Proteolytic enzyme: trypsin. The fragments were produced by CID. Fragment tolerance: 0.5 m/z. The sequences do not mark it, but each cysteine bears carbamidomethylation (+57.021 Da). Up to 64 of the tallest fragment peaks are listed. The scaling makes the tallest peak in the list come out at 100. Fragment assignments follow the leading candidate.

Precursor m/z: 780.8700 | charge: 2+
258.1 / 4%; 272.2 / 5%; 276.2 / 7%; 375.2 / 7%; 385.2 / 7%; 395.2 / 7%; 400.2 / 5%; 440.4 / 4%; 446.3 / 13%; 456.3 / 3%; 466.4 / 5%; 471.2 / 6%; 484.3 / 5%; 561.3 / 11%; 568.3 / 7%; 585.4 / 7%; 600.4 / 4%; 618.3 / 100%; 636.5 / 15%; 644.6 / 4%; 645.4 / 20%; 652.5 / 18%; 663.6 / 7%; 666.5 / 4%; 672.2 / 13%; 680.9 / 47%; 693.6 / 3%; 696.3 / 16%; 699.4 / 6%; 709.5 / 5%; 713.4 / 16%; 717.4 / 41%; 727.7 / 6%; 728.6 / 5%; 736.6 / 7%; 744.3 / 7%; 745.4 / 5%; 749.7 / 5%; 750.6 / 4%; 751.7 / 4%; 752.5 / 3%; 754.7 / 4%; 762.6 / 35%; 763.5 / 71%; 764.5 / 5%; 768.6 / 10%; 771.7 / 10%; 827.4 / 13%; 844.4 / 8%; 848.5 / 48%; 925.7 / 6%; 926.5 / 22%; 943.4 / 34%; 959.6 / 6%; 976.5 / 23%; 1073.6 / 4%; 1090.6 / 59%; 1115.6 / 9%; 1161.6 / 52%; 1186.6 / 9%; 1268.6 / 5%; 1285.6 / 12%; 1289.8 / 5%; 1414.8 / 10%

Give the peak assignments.
276.2 y2 +EK
375.2 y3 +V
446.3 y4 +A
561.3 y5 +D
618.3 y6 +G
717.4 y7 +V
848.5 y8 +M
976.5 y9 +Q
1090.6 y10 +N
1161.6 y11 +A
1289.8 y12 +Q
645.4 y12(2+)
680.9 y13(2+) +A
272.2 b3 +AEA
400.2 b4 +Q
471.2 b5 +A
585.4 b6 +N
713.4 b7 +Q
844.4 b8 +M
943.4 b9 +V
1115.6 b11 +GD
1186.6 b12 +A
1285.6 b13 +V
1414.8 b14 +E
258.1 y2-18
600.4 y6-18
699.4 y7-18
1073.6 y10-17
636.5 y12-18(2+)
568.3 b6-17
696.3 b7-17
827.4 b8-17
926.5 b9-17
1268.6 b13-17
771.7 parent-18(2+)

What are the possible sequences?
#1 AEAQANQMVGDAVEK [firm]

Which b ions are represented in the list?
b3, b4, b5, b6, b7, b8, b9, b11, b12, b13 and b14.